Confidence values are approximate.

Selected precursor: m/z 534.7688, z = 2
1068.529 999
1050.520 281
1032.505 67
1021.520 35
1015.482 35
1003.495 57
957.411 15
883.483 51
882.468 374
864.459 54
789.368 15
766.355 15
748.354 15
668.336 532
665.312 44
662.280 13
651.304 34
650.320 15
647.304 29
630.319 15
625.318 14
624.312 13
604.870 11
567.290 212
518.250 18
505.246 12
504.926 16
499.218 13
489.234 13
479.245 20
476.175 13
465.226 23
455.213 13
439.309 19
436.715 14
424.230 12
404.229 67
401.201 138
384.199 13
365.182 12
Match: GEK(+86.04)TYTQR (0.90)
Formula: C45H73N13O17 | Precursor mass error: -1.6 ppm | Intensity explained: 75% | Cleavage: one end was not made by the enzyme | Order not fixed by the main ion series: G1-E2, Q7-R8
Peak labels:
1068.529 999 (prec)
1050.520 281 (none)
1032.505 67 (none)
1021.520 35 (none)
1015.482 35 (none)
1003.495 57 (none)
957.411 15 (none)
883.483 51 (none)
882.468 374 (y6)
864.459 54 (y6-H2O)
789.368 15 (none)
766.355 15 (b6)
748.354 15 (b6-H2O)
668.336 532 (y5)
665.312 44 (b5)
662.280 13 (none)
651.304 34 (y5-NH3)
650.320 15 (y5-H2O)
647.304 29 (b5-H2O)
630.319 15 (none)
625.318 14 (none)
624.312 13 (none)
604.870 11 (none)
567.290 212 (y4)
518.250 18 (none)
505.246 12 (none)
504.926 16 (none)
499.218 13 (none)
489.234 13 (none)
479.245 20 (none)
476.175 13 (none)
465.226 23 (none)
455.213 13 (none)
439.309 19 (none)
436.715 14 (none)
424.230 12 (none)
404.229 67 (y3)
401.201 138 (b3)
384.199 13 (none)
365.182 12 (none)

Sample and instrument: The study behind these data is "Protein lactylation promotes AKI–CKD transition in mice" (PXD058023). Sample organism: Mus musculus. Recorded for this sample: material: kidney. The digest was prepared with trypsin. These spectra were measured on timsTOF Pro. Fragments with a clear isotope pattern were recalculated as singly charged ions.